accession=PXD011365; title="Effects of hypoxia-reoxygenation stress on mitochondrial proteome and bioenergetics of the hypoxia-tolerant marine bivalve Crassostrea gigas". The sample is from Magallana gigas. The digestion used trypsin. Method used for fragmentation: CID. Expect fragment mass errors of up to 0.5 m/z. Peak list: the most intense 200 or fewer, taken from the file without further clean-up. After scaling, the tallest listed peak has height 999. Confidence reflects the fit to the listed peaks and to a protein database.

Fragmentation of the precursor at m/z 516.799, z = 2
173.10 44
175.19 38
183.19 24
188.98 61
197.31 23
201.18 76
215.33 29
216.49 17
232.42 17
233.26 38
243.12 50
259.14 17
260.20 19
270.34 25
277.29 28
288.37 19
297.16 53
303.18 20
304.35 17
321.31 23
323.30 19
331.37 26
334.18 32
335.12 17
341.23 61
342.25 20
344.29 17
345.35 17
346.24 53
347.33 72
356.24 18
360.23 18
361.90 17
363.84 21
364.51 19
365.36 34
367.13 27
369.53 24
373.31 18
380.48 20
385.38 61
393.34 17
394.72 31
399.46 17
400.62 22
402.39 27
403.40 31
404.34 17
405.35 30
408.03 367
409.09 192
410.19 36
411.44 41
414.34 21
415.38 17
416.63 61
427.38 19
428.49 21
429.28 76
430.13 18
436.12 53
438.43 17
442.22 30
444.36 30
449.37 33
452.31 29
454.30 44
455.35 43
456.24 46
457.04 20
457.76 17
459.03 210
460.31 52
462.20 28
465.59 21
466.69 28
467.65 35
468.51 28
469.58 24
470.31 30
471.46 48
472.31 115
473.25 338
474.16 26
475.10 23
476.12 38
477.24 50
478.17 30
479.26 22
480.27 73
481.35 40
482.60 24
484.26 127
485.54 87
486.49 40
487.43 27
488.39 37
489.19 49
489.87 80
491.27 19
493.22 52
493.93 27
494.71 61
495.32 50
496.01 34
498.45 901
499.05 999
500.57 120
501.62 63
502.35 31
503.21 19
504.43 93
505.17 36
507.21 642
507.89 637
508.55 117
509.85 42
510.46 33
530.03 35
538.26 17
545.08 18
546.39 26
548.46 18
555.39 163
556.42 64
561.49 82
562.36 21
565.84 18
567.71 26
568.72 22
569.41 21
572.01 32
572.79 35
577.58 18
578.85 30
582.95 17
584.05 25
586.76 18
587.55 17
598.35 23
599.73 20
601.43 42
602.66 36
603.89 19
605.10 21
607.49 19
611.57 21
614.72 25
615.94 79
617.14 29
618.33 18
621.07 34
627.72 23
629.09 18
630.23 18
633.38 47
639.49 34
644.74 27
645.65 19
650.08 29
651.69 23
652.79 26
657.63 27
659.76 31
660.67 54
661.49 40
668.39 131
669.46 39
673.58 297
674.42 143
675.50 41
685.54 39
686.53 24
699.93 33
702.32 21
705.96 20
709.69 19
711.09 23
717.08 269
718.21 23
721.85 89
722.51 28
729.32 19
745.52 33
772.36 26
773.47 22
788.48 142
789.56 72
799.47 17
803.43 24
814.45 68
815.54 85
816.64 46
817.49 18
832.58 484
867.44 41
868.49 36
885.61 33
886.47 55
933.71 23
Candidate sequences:
- VTSALTEALK (confidence 0.99)
Modified residues: none
Molecular formula: C45H81N11O16
Calculated mass: 1031.5863 Da
Measured neutral mass: 1031.583 Da
Matched peaks: 183.19: b2-H2O; 201.18: b2; 408.03: y8-H2O²⁺; 460.31: y4; 472.31: b5; 507.89: p-H2O²⁺; 555.39: b6-H2O; 556.42: b6-H2O+i; 561.49: y5; 562.36: y5+i; 815.54: y8-NH3; 816.64: y8-NH3+i; 832.58: y8